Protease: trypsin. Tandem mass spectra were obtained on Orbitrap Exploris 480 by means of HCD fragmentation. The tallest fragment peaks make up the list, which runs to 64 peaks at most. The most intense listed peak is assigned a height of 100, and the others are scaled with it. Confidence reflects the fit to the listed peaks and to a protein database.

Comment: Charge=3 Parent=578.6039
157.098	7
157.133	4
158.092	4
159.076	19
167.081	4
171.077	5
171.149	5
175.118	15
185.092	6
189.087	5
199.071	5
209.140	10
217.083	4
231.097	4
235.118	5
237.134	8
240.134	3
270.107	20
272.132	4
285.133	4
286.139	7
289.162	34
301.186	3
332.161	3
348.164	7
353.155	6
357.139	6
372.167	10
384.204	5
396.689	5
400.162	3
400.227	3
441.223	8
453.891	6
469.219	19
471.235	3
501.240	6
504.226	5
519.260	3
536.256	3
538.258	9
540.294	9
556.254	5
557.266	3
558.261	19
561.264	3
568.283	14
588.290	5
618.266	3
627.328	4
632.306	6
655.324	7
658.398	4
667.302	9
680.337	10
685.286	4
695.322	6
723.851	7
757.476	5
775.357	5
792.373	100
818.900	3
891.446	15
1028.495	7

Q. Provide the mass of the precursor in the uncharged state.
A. Subtract 1.00728 from the m/z and multiply the result by 3: 1732.790 Da.

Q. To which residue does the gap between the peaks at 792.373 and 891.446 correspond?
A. Gap of 99.073 observed, consistent with residue mass 99.068 for valine (V).

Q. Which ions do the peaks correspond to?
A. y1 175.118, y2 289.162, y4 501.240, y5 558.261, y6 695.322, y6^2 348.164, y7 792.373, y7^2 396.689, y8 891.446, y9 1028.495, y10^2 588.290, y12^2 680.337, y13^2 723.851, b2 159.076, y1-NH3 158.092, y2-NH3 272.132, y7-NH3 775.357, b3-H2O 270.107, b4-H2O 357.139, internal SP-CO 157.098, internal SP-H2O 167.081, internal SP 185.092, internal ES-CO 189.087, internal ES-H2O 199.071, internal HV-CO 209.140, internal ES 217.083, internal TE 231.097, internal PH 235.118, internal HV 237.134, internal FH 285.133, internal PSF 332.161, internal SFH 372.167, internal FHV 384.204, internal PSFH 469.219, internal SFHV 471.235, internal PSFHV 568.283, internal PHGPDN 618.266

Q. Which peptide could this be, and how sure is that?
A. GTESPSFHVPHGPDNR (99%)

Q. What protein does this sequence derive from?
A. Transcriptional regulator, IclR family (Rmet_4432, Q1LEX9), residues 189 to 204.

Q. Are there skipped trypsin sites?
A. There are none.

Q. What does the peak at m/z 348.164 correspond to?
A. The m/z 348.164 peak is y6^2, meaning the last 6 residues (HGPDNR), charge 2+.

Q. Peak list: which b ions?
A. b2.